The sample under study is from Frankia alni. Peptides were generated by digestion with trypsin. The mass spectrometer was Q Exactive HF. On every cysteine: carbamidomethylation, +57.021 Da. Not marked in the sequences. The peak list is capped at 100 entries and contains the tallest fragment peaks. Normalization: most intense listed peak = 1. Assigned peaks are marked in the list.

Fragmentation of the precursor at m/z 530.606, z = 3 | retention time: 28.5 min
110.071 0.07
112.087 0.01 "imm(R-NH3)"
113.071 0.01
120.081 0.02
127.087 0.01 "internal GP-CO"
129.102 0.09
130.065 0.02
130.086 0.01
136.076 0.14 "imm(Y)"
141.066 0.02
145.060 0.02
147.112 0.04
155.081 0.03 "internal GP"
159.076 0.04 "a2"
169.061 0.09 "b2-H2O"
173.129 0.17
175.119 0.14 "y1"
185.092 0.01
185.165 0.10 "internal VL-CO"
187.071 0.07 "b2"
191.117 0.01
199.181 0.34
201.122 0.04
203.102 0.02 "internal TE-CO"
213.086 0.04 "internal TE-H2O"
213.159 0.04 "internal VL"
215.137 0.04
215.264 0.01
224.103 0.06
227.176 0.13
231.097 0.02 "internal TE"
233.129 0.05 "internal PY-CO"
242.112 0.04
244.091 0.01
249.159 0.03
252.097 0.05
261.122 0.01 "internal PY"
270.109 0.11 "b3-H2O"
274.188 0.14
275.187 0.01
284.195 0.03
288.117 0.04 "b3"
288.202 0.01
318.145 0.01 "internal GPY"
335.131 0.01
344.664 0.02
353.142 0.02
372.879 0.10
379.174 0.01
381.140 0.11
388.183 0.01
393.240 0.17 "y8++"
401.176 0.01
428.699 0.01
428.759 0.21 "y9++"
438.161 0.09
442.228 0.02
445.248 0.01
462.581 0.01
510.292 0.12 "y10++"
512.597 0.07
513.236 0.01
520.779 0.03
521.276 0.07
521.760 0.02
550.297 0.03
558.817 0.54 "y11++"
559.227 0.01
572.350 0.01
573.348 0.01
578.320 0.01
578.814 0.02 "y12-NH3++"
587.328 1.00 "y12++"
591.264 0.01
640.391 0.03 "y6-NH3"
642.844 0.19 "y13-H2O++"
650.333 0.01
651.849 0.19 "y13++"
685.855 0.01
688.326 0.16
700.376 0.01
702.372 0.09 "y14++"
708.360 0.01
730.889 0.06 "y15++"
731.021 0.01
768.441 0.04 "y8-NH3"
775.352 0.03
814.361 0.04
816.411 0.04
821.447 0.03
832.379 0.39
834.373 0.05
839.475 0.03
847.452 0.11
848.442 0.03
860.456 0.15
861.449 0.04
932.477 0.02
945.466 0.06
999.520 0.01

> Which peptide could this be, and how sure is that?
EGTEGPYAGAGGVLRR
How sure: near certain, 99%

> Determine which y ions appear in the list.
y1, y8, y9, y10, y11, y12, y13, y14 and y15.